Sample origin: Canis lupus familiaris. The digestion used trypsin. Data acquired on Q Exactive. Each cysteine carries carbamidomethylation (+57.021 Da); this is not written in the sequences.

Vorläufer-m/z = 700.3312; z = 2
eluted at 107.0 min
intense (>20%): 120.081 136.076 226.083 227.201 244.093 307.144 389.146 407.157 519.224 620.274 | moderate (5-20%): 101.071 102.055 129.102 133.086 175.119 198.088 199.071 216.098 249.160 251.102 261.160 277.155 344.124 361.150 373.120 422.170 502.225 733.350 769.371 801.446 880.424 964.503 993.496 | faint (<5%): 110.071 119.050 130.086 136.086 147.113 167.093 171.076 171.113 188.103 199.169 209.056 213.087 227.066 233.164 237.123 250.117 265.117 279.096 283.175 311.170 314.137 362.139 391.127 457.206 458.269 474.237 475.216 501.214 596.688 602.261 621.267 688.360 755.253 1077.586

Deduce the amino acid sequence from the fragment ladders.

The 2+ precursor at m/z 700.3312 corresponds to a neutral mass of 1398.648 Da.

Here is the y series, read from the C-terminus and starting from water plus a proton (19.018):
y1 147.113: +128.095 = K
y2 307.144: +160.031 = C(+57.02)
y3 422.170: +115.026 = D
y4 519.224: +97.054 = P
y5 620.274: +101.050 = T
y6 733.350: +113.076 = L/I
y7 880.424: +147.074 = F
y8 993.496: +113.072 = L/I
From the last y ion up to MH+: 406.16 = a gap, not read here

From a start of one proton (1.007), the b ions read from the N-terminal end:
b2 244.093: +243.086 = a gap, perhaps D + Q, or E + N, or G + W
b3 407.157: +163.064 = Y

Putting the steps together: {243.086}YLFLTPDCK. This is not a full sequence. L stands for leucine or isoleucine, which have the same mass.

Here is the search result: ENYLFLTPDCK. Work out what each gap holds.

- EN: calculated 243.086, observed 243.086
Peptide mass: 1398.649 Da (calculated).

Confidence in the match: 99%
Assigned peaks: immonium Y = 136.076, y4+ = 519.224, b2+ = 244.093, y2+ = 307.144, b2-H2O+ = 226.083, immonium F = 120.081, y5+ = 620.274, b3-H2O+ = 389.146, b3+ = 407.157, y1-H2O+ = 129.102, a2+ = 216.098, y7+ = 880.424, YL-CO internal = 249.160, a1+ = 102.055, LF internal = 261.160, y3+ = 422.170, YL internal = 277.155, y6+ = 733.350, y8+ = 993.496, PDC internal = 373.120, b4-H2O+ = 502.225, PD internal = 213.087, LF-CO internal = 233.164, y1+ = 147.113, y5-H2O+ = 602.261, y4-H2O+ = 501.214, TPD internal = 314.137, y1-NH3+ = 130.086, b2-NH3+ = 227.066